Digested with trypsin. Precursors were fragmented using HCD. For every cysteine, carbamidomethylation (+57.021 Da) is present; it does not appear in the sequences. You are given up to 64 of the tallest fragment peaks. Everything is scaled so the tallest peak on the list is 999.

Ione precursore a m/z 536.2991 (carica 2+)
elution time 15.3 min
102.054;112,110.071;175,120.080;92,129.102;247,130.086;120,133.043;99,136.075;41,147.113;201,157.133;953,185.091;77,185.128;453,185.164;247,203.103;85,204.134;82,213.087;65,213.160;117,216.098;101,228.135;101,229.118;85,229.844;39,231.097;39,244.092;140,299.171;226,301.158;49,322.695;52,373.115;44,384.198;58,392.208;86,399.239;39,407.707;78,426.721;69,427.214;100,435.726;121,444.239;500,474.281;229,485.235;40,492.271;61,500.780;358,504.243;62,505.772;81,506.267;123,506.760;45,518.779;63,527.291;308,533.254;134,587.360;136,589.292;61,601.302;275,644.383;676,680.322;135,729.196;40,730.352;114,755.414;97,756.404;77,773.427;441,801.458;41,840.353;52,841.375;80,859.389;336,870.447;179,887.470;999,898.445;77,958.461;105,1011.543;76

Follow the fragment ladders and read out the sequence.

Precursor neutral mass is 1070.584 Da (m/z 536.2991, charge state 2+).

Stepping through the y ions from the C-terminus, beginning from water plus a proton (19.018):
y1 147.113: +128.095 = K
y2 204.134: +57.021 = G
y4 474.281: +270.147 = tentatively N + R, order unknown
y5 587.360: +113.079 = L/I
y6 644.383: +57.023 = G
y7 773.427: +129.044 = E
y8 887.470: +114.043 = N
The last y ion falls 184.12 short of MH+, which corresponds to tentatively A + L/I, order unknown

We read the b series from the N-terminus, starting from a proton (1.007):
b2 185.128: +184.121 = tentatively A + L/I, order unknown
b3 299.171: +114.043 = N
b(n) 485.235: +186.064 = tentatively W, or A + D, or E + G, order unknown

From these steps alone: [184.121]NEGL[270.147]GK. Each L may be isoleucine.

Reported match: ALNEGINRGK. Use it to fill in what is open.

AL weighs 184.121, for the gap of 184.121.
NR weighs 270.144, for the gap of 270.147.
Whole peptide: calculated 1070.583 Da, measured 1070.584.

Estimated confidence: 99%
Peak assignments: 102.05 is imm. E | 129.10 is y1-H2O | 130.09 is y1-NH3 | 147.11 is y1 | 157.13 is a2 | 185.13 is b2 | 204.13 is y2 | 216.10 is int. NE-CO | 228.14 is int. LN | 244.09 is int. NE | 299.17 is b3 | 322.70 is y6++ | 435.73 is y8-NH3++ | 444.24 is y8++ | 474.28 is y4 | 485.24 is b5 | 492.27 is y9-NH3++ | 500.78 is y9++ | 527.29 is parent-H2O++ | 587.36 is y5 | 644.38 is y6 | 755.41 is y7-H2O | 756.40 is y7-NH3 | 773.43 is y7 | 870.45 is y8-NH3 | 887.47 is y8